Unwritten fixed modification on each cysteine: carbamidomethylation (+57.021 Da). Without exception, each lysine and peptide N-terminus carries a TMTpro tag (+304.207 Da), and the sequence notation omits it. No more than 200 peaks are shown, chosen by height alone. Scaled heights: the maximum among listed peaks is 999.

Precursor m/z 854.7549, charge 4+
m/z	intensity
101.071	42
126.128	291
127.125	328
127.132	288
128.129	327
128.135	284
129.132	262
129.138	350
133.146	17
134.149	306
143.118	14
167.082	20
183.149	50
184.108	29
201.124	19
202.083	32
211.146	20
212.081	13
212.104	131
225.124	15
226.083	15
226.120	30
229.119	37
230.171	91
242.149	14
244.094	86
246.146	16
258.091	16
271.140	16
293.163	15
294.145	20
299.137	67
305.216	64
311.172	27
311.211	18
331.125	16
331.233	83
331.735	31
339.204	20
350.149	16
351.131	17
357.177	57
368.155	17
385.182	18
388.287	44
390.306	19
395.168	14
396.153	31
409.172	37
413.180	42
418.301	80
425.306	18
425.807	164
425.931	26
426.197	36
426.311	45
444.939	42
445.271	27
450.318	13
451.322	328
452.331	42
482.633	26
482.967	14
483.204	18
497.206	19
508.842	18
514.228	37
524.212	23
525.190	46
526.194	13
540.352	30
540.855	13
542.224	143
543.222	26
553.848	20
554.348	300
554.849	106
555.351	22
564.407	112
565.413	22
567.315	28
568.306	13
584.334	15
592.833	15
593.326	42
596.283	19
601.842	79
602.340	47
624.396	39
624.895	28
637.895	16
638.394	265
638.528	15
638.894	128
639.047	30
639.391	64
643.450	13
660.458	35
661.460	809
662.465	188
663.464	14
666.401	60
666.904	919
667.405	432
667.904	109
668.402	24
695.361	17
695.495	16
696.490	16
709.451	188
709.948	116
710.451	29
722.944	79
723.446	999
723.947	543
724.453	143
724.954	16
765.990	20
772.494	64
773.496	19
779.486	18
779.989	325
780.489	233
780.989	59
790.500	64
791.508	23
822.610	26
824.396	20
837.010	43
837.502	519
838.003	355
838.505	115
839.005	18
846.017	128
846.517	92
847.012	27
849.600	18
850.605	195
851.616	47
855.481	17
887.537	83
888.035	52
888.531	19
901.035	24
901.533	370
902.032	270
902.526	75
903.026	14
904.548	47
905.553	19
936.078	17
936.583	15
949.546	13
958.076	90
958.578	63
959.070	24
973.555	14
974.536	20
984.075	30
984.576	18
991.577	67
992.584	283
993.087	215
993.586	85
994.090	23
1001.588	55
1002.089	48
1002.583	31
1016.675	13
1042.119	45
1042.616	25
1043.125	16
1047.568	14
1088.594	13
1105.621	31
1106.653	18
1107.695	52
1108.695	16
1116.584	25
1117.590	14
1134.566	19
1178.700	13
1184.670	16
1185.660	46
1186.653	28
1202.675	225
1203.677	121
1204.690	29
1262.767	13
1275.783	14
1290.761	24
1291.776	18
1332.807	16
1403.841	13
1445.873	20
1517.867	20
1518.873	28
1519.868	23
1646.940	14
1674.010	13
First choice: LKPCPAGIIDQLSVIPNSNEPLK
Assignment confidence: 0.99
Other candidates: none found
Molecular formula: C135[13C]21H262N32[15N]6O43S | Mass error: +5.1 ppm | Cleavages seen: 19 of 22 | Protein: WD repeat-containing protein 7 (Wdr7, Q920I9) | Protein's organism: Mus musculus | Order taken from the database: P3-C4, P5-A6, V14-I15
Ions assigned:
* 723.446 = b8 2+
* 666.904 = b7 2+
* 661.460 = y3
* 723.947 = b8 2+ isotope
* 837.502 = b10 2+
* 667.405 = b7 2+ isotope
* 901.533 = b11 2+
* 838.003 = b10 2+ isotope
* 129.138 = reporter
* 127.125 = reporter
* 451.322 = y1
* 128.129 = reporter
* 779.989 = b9 2+
* 134.149 = reporter
* 554.348 = b4 2+
* 126.128 = reporter
* 127.132 = reporter
* 128.135 = reporter
* 992.584 = b13-H2O 2+
* 902.032 = b11 2+ isotope
* 638.394 = b6 2+
* 129.132 = reporter
* 780.489 = b9 2+ isotope
* 1202.675 = y8
* 993.087 = b13-H2O 2+ isotope
* 850.605 = b2
* 662.465 = y3 isotope
* 425.807 = b2 2+
* 542.224 = internal-PNSNE
* 724.453 = b8 2+ 2nd isotope
* 212.104 = internal-PN
* 638.894 = b6 2+ isotope
* 1203.677 = y8 isotope
* 838.505 = b10 2+ 2nd isotope
* 564.407 = y2
* 667.904 = b7 2+ 2nd isotope
* 554.849 = b4 2+ isotope
* 958.076 = b12 2+
* 244.094 = internal-DQ
* 993.586 = b13-H2O 2+ 2nd isotope
* 331.233 = y3 2+
* 418.301 = b1
* 601.842 = y8 2+
* 902.526 = b11 2+ 2nd isotope
* 991.577 = y6
* 299.137 = internal-PNS
* 305.216 = intact tag
* 772.494 = y4-H2O
* 639.391 = b6 2+ 2nd isotope
* 790.500 = y4
* 958.578 = b12 2+ isotope
* 780.989 = b9 2+ 2nd isotope
* 357.177 = internal-IDQ
* 1001.588 = b13 2+
* 1107.695 = b4
* 183.149 = internal-IP-CO
* 1002.089 = b13 2+ isotope
* 904.548 = y5
* 851.616 = b2 isotope
* 602.340 = y8 2+ isotope
* 426.311 = b2 2+ isotope
* 1042.119 = b14-H2O 2+
* 593.326 = y8-NH3 2+
* 413.180 = internal-PNSN
* 101.071 = immonium Q
* 229.119 = internal-ID
* 202.083 = internal-NS
* 331.735 = y3 2+ isotope
* 1105.621 = y7
* 1002.583 = b13 2+ 2nd isotope
* 226.120 = internal-PAG
* 184.108 = internal-PN-CO
* 1204.690 = y8 2nd isotope
* 567.315 = internal-PAGIID
* 822.610 = a2
* 1042.616 = b14-H2O 2+ isotope
* 668.402 = b7 2+ 3rd isotope
* 994.090 = b13-H2O 2+ 3rd isotope
* 791.508 = y4 isotope
* 565.413 = y2 isotope
* 555.351 = b4 2+ 2nd isotope
* 339.204 = internal-PAGI
* 211.146 = internal-IP
* 390.306 = a1
* 773.496 = y4-H2O isotope
* 905.553 = y5 isotope
* 201.124 = internal-LS
* 483.204 = internal-PCPAG
* 839.005 = b10 2+ 3rd isotope
* 133.146 = reporter
* 1108.695 = b4 isotope
* 1043.125 = b14-H2O 2+ 2nd isotope
* 724.954 = b8 2+ 3rd isotope
* 1184.670 = y8-H2O
* 1332.807 = b7
* 331.125 = internal-SNE
* 258.091 = internal-PC
* 592.833 = y8-H2O 2+
* 1275.783 = b6
* 903.026 = b11 2+ 3rd isotope
* 242.149 = internal-QL
* 663.464 = y3 2nd isotope
* 643.450 = y3-H2O
* 1088.594 = y7-NH3
* 1674.010 = b10

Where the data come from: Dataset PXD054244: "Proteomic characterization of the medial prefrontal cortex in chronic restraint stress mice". Biological source: Mus musculus. Conditions of this sample: material: medial prefrontal cortex. Proteins were proteolysed with trypsin. Analysis was carried out on Orbitrap Fusion Lumos.